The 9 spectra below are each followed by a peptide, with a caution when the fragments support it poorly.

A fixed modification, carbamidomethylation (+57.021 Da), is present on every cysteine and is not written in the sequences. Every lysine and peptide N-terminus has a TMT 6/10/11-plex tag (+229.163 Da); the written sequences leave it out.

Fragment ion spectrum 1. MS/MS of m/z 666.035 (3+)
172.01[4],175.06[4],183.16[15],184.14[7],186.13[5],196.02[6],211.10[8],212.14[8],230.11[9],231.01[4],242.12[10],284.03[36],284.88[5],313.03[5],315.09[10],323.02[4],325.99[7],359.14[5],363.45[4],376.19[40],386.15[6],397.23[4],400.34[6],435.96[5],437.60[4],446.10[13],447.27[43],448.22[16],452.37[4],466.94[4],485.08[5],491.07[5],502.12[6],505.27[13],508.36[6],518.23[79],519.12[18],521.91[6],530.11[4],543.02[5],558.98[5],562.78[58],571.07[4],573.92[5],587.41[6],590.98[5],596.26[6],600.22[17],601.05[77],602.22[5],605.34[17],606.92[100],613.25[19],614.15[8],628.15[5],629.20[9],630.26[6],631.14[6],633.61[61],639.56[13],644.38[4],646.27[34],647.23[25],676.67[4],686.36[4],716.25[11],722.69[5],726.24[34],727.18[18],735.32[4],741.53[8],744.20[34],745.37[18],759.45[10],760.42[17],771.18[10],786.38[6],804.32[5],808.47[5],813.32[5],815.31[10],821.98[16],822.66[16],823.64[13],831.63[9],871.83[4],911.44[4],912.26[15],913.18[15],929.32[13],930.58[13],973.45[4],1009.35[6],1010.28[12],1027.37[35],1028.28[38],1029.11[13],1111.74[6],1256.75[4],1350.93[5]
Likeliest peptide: S[Phospho]FSLPADPILQAAK - 0.80 / SFS[Phospho]LPADPILQAAK - 0.15
Protein match: Protein phosphatase 1 regulatory subunit 3G (PPP1R3G, B7ZBB8)
Precursor neutral mass: 1995.083 Da
Explained peaks, assuming the first:
518.23 y_3
633.61 p-H3PO4^3
562.78 b_8^2
447.27 y_2
376.19 y_1
1027.37 b_7
726.24 b_4-H2O or b_12-H3PO4^2
744.20 b_4
646.27 y_4
613.25 b_3-H2O
519.12 y_3 13C
745.37 b_4 13C
448.22 y_2 13C
912.26 b_6
505.27 b_7-H2O^2
929.32 b_7-H3PO4
446.10 b_2-H3PO4
716.25 a_4
759.45 y_5
629.20 y_4-NH3
614.15 b_3-H2O 13C
1009.35 b_7-H2O
813.32 a_5
359.14 y_1-NH3

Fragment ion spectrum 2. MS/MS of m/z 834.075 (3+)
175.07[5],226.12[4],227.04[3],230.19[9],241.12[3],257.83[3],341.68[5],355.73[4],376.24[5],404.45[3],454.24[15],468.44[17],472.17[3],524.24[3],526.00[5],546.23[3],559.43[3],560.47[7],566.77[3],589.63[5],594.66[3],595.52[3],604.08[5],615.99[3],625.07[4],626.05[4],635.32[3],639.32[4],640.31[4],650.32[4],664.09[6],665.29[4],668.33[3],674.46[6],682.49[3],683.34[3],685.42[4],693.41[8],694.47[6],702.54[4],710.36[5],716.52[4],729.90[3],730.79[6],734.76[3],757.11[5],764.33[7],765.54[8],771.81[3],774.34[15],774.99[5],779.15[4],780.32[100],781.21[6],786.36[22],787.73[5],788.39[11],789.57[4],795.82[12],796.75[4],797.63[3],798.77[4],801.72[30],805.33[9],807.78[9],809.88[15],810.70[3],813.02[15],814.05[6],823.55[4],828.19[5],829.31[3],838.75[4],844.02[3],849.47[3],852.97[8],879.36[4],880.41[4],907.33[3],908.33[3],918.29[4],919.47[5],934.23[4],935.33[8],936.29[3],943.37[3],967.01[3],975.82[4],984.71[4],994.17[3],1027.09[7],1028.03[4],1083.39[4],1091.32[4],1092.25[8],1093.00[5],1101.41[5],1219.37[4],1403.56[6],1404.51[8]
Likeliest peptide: QRPVPQPSSAS[Phospho]LDEYTLM[Oxidation]R - 0.60 / QRPVPQPSSASLDEYT[Phospho]LM[Oxidation]R - 0.15 / QRPVPQPSS[Phospho]ASLDEYTLM[Oxidation]R - 0.15 / QRPVPQPS[Phospho]SASLDEYTLM[Oxidation]R - 0.05
Protein match: Insulin receptor substrate 2 (IRS2, Q9Y4H2)
Precursor neutral mass: 2499.203 Da
Explained peaks, assuming the first:
801.72 p-H3PO4^3
468.44 b_6^2
774.34 y_13-H2O^2
788.39 b_13-H3PO4^2
807.78 b_5
693.41 b_4-NH3
175.07 y_1
710.36 b_4
984.71 b_16-H3PO4^2
934.23 b_15-H3PO4^2
943.37 y_7

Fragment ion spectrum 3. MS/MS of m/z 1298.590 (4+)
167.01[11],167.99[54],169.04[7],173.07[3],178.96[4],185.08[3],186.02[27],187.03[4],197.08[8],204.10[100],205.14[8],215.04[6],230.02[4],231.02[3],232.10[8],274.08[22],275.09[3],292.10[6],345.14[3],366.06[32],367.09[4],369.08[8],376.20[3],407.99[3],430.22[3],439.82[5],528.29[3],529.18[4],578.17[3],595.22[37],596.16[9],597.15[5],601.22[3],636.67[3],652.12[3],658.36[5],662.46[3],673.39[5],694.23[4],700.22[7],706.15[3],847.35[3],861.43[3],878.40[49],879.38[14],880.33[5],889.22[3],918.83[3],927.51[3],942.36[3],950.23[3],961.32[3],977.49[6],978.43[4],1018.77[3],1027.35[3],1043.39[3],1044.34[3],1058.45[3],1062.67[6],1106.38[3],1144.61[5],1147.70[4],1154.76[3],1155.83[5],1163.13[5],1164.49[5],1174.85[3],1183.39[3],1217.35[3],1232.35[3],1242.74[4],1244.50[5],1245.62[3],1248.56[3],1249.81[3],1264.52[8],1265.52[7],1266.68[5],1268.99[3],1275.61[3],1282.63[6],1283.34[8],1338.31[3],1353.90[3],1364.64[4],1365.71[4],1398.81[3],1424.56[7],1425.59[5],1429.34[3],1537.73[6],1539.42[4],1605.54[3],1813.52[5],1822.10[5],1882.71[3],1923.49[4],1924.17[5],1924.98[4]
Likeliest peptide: none found
Precursor neutral mass: 5190.331 Da

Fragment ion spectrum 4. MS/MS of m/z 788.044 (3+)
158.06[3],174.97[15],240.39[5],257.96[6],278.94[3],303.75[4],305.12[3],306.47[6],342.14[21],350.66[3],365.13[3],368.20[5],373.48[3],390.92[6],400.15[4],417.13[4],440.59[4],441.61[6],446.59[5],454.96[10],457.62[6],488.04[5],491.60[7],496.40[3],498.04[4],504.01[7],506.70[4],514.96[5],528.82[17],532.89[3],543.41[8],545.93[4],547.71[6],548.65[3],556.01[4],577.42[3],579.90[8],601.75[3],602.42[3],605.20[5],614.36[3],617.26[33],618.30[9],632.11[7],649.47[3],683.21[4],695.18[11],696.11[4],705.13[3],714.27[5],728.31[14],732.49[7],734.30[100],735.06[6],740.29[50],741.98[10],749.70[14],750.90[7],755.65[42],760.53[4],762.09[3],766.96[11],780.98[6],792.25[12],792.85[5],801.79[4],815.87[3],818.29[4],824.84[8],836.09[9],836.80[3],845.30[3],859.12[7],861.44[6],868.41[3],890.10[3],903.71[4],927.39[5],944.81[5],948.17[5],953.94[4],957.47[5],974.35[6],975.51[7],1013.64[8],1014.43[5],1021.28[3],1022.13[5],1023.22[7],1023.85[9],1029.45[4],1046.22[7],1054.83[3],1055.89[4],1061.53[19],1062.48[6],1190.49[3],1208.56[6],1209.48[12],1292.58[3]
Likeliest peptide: ERPVS[Phospho]EM[Oxidation]FSLEDSIIER - 0.99
Share of listed intensity explained: 37%
Protein match: Tyrosine-protein phosphatase non-receptor type 14 (PTPN14, Q15678)
Precursor neutral mass: 2361.110 Da
Explained peaks:
734.30 y_12-NH3^2 or y_12-H2O^2
755.65 p-H3PO4^3
617.26 y_5
1061.53 y_9
528.82 b_7-H3PO4^2
174.97 y_1
695.18 b_9^2
766.96 b_11-H3PO4^2
618.30 y_5 13C
824.84 b_12-H3PO4^2
390.92 b_5-H3PO4^2
1208.56 y_10
1062.48 y_9 13C
974.35 y_8
417.13 y_3
602.42 b_8-H3PO4^2

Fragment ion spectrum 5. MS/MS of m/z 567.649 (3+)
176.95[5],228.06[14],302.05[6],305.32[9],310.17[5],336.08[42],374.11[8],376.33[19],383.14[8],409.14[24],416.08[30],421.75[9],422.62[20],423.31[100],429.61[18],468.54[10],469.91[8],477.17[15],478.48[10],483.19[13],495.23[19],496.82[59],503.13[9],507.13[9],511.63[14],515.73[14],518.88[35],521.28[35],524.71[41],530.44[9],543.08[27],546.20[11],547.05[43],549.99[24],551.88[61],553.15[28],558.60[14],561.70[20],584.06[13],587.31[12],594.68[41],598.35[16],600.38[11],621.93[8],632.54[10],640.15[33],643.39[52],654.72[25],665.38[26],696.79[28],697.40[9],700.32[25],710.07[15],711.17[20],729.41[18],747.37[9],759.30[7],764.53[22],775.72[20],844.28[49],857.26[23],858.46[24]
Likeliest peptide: not identified
Precursor neutral mass: 1699.925 Da

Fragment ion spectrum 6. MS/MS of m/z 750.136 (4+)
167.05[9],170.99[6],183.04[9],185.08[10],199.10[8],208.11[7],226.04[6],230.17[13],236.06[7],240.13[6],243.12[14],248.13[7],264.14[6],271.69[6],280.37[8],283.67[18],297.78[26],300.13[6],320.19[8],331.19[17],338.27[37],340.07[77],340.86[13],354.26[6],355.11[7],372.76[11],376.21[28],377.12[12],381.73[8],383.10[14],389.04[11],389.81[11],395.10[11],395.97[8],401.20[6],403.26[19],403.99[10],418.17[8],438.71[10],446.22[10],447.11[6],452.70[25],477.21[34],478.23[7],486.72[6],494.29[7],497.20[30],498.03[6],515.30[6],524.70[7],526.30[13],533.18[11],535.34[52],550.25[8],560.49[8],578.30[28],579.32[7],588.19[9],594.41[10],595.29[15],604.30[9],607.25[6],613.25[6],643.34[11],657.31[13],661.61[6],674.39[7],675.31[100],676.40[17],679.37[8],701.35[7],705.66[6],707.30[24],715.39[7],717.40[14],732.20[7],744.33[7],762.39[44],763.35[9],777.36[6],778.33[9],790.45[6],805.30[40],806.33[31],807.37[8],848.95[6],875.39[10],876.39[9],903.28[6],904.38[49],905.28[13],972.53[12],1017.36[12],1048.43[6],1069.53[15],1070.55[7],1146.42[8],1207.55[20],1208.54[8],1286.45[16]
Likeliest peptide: TPS[Phospho]PLVLEGTIEQSS[Phospho]PPLSPTTK - 0.65 / TPS[Phospho]PLVLEGTIEQS[Phospho]SPPLSPTTK - 0.15 / TPS[Phospho]PLVLEGT[Phospho]IEQSSPPLSPTTK - 0.15
Protein match: Lymphocyte-specific protein 1 (LSP1, P33241)
Precursor neutral mass: 2996.515 Da
Explained peaks, assuming the first:
675.31 y_4
535.34 y_8^2
904.38 b_6
762.39 y_5
805.30 b_5
338.27 y_4^2
477.21 y_2
497.20 b_3-H3PO4
578.30 y_3
376.21 y_1
707.30 b_5-H3PO4
331.19 b_1
676.40 y_4 13C
595.29 b_3
1069.53 y_8
717.40 y_11-H2O^2
905.28 b_6 13C
657.31 y_4-H2O
1017.36 b_7
972.53 y_7
875.39 y_6
763.35 y_5 13C
1146.42 b_8
381.73 y_5^2
478.23 y_2 13C
579.32 y_3 13C
1070.55 y_8 13C
744.33 y_5-H2O
486.72 y_7^2
777.36 a_5
613.25 y_10-H3PO4^2
848.95 y_14-H3PO4^2
498.03 b_3-H3PO4 13C

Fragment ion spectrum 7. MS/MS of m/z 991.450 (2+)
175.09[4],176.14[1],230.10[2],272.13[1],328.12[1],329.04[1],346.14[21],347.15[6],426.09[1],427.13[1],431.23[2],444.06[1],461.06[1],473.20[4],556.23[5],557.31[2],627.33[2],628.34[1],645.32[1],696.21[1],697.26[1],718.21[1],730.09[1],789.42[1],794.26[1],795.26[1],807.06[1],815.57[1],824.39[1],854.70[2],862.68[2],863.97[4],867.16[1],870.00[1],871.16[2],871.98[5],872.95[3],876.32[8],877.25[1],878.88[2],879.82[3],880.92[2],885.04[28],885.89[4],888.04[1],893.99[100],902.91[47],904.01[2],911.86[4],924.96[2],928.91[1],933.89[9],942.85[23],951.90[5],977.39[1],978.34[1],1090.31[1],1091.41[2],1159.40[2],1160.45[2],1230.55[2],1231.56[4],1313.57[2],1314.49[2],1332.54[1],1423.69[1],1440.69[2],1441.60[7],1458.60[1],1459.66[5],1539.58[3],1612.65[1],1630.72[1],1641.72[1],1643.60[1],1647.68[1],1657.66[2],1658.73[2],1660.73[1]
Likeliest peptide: S[Phospho]RTAS[Phospho]LTSAASVDGNR - 0.40 / SRT[Phospho]AS[Phospho]LTSAASVDGNR - 0.35 / SRTAS[Phospho]LT[Phospho]SAASVDGNR - 0.10 / SRTAS[Phospho]LTS[Phospho]AASVDGNR - 0.05
Protein match: Protein NDRG2 (NDRG2, Q9UN36)
Precursor neutral mass: 1980.885 Da
Explained peaks, assuming the first:
942.85 p-H3PO4^2
346.14 y_3
876.32 y_9
556.23 b_3-H3PO4
175.09 y_1
557.31 b_3-H3PO4 13C
627.33 b_4-H3PO4
1230.55 y_13-H3PO4
877.25 y_9 13C
794.26 b_5-H3PO4
1423.69 b_12-H3PO4

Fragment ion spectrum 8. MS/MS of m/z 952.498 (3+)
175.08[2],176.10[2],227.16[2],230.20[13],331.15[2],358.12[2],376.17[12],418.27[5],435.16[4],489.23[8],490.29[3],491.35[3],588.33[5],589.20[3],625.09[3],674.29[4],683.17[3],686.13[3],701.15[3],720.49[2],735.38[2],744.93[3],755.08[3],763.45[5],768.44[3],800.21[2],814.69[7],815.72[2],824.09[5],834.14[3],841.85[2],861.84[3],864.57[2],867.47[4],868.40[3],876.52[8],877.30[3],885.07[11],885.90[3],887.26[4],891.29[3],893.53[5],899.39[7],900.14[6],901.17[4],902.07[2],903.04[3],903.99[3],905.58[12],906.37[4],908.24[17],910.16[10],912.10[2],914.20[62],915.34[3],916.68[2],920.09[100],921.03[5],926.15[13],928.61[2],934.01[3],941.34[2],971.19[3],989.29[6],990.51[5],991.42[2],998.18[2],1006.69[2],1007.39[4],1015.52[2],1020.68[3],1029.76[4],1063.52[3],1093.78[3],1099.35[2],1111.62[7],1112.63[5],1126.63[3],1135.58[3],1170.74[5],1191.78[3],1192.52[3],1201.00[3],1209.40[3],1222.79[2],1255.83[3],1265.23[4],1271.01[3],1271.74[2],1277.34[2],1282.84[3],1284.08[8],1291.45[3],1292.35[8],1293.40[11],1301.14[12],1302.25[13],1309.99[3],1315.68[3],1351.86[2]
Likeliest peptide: TSSEEEDSRREEPS[Phospho]LLLVLK - 0.65 / TSSEEEDS[Phospho]RREEPSLLLVLK - 0.30
Protein match: Inositol hexakisphosphate and diphosphoinositol-pentakisphosphate kinase 2 (PPIP5K2, O43314)
Precursor neutral mass: 2854.472 Da
Explained peaks, assuming the first:
920.09 p-H3PO4^3
376.17 y_1
876.52 y_13-H3PO4^2
489.23 y_2
814.69 y_5
418.27 b_2
763.45 b_5
1007.39 b_7
1093.78 y_8-H3PO4
490.29 y_2 13C
1222.79 y_9-H3PO4
815.72 y_5 13C
1351.86 y_10-H3PO4
331.15 b_1

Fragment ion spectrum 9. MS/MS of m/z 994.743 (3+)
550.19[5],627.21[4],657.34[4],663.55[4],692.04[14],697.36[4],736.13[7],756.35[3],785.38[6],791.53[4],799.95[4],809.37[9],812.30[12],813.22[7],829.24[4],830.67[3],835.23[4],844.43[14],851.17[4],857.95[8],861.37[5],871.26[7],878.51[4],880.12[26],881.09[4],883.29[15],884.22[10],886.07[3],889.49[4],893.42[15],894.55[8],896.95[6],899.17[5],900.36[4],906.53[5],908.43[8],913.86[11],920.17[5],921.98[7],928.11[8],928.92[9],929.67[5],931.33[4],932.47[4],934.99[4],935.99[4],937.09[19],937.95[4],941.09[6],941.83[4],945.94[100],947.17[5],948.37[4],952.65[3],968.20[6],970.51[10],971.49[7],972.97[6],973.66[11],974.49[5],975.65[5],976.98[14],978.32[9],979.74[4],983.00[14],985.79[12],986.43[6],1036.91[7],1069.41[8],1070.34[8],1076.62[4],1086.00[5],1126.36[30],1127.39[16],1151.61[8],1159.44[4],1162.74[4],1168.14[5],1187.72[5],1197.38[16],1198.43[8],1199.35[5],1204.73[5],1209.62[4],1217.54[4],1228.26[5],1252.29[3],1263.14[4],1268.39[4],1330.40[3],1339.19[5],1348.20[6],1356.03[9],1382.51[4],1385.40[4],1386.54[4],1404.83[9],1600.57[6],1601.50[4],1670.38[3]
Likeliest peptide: VQEAQDSDS[Phospho]DSEGGAAGGEADM[Oxidation]DFLR - 0.45 / VQEAQDS[Phospho]DSDSEGGAAGGEADM[Oxidation]DFLR - 0.40 / VQEAQDSDSDS[Phospho]EGGAAGGEADM[Oxidation]DFLR - 0.15
Protein match: NAD-dependent protein deacetylase sirtuin-2 (SIRT2, Q8IXJ6)
Precursor neutral mass: 2981.207 Da
Explained peaks, assuming the first:
1126.36 y_10
880.12 b_16-H3PO4^2
937.09 b_18-H3PO4^2
1197.38 y_11
1127.39 y_10 13C
893.42 b_15^2
883.29 y_7
844.43 b_15-H3PO4^2
976.98 b_18-H2O^2
692.04 y_14^2
812.30 y_6
985.79 b_18^2
970.51 b_7-NH3
884.22 y_7 13C
1356.03 b_25-H3PO4^2
1404.83 b_25^2
928.92 b_16^2
908.43 b_17-H3PO4^2
1198.43 y_11 13C
1069.41 y_9
813.22 y_6 13C
971.49 b_7-NH3 13C
785.38 b_5
1600.57 b_12
550.19 y_4
1268.39 y_12
697.36 y_5
657.34 b_4
799.95 y_16^2
1601.50 b_12 13C
1382.51 y_14
756.35 y_15^2

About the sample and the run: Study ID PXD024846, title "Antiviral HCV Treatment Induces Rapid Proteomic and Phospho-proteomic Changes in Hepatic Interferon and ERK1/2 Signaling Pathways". Biological source: Homo sapiens. Spectra were acquired on Orbitrap Fusion. Expect fragment mass errors of up to 0.5 m/z.